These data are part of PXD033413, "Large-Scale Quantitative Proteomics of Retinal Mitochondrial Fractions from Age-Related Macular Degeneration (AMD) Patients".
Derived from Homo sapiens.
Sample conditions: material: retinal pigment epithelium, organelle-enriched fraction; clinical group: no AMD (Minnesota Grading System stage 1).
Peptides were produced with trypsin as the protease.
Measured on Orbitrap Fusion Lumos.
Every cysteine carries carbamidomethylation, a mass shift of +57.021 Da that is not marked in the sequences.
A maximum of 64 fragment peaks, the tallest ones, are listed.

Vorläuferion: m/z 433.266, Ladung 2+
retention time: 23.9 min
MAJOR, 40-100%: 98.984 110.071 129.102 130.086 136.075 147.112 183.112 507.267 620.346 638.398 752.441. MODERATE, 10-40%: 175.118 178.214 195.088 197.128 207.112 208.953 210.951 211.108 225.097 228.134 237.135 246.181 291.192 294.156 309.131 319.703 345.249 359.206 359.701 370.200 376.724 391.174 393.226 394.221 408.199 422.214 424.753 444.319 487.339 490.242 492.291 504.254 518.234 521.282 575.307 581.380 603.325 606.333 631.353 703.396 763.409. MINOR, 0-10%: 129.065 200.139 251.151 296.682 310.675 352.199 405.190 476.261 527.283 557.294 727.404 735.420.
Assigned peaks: y1 at 147.112, y2 at 246.181, y3 at 345.249, y4 at 444.319, y5 at 581.380, y5^2+ at 291.192, y6 at 638.398, y6^2+ at 319.703, y7 at 752.441, y7^2+ at 376.724, b2 at 228.134, b4 at 422.214, b5 at 521.282, b6 at 620.346, y1-18 at 129.102, y1-17 at 130.086, y7-17 at 735.420, b2-17 at 211.108, b4-17 at 405.190, b5-17 at 504.254, b6-17 at 603.325, a2 at 200.139, a4 at 394.221, precursor-17^2+ at 424.753, internal GH at 195.088, internal HV at 237.135, internal GHV at 294.156, internal NGH at 309.131, internal GHVV at 393.226, internal NGHV at 408.199, H immonium at 110.071
Proposed sequence: LNGHVVVK
Est. probability: 0.99
PTMs: none
Monoisotopic mass: 864.5181 Da
Share of listed intensity explained: 63%
Source protein: Malectin (MLEC, Q14165)
Residues: 144-151
Observed mass: 864.517 Da
Stretches of unproven order: none